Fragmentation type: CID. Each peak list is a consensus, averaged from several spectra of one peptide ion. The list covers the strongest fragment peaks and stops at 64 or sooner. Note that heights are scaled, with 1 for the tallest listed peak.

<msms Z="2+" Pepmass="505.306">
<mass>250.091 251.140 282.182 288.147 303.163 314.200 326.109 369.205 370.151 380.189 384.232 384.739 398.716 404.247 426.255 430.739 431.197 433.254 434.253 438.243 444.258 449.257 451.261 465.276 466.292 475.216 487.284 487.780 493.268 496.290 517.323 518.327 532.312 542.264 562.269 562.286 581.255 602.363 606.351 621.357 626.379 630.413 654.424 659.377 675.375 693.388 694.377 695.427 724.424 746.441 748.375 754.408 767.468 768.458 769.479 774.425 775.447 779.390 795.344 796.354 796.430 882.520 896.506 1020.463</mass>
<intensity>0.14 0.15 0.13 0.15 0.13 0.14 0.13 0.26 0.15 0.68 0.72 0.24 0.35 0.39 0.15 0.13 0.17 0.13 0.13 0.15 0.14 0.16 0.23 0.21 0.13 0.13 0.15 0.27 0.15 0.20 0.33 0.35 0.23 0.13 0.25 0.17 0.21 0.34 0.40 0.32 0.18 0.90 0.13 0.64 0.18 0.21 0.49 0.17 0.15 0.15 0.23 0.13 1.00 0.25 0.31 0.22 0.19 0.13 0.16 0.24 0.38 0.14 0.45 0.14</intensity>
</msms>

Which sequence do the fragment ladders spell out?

With a charge of 2+, the precursor at m/z 505.306 amounts to 1008.597 Da as a neutral molecule.

Stepping through the y ions from the C-terminus, beginning from water plus a proton (19.018):
y(n) 404.247: +385.229 = a stretch of undetermined residues
y(n) 517.323: +113.076 = L/I
y(n) 630.413: +113.090 = L/I
y(n) 767.468: +137.055 = H
y(n) 896.506: +129.038 = E
From the final y ion to the full peptide (MH+): 113.10 = L/I

The b series goes from the N-terminus, and its starting value is a proton (1.007):
b(n) 380.189: +379.182 = a stretch of undetermined residues
b(n) 493.268: +113.079 = L/I
b(n) 606.351: +113.083 = L/I
b(n) 693.388: +87.037 = S
Whole peptide (MH+, less water) minus the last b ion: 298.21 = a stretch of undetermined residues

Partial sequence: LEHLLS[298.21 Da]. Leu and Ile weigh the same, so both are written L.

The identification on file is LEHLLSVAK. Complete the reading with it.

VAK accounts for the 298.21 gap (calc. 298.200).
Its calculated mass is 1008.597 Da, and the precursor gives 1008.597.

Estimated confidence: confident
Assignments: y4 at 404.25, y5 at 517.32, y6 at 630.41, y7 at 767.47, y7^2 at 384.23, y8 at 896.51, b3 at 380.19, b4 at 493.27, b5 at 606.35, b6 at 693.39, b6-H2O at 675.38, b7-H2O at 774.43, a4 at 465.28, precursor-H2O^2 at 496.29, internal LLS at 314.20, internal HLLS at 451.26, y7^2+i at 384.74, y7+i at 768.46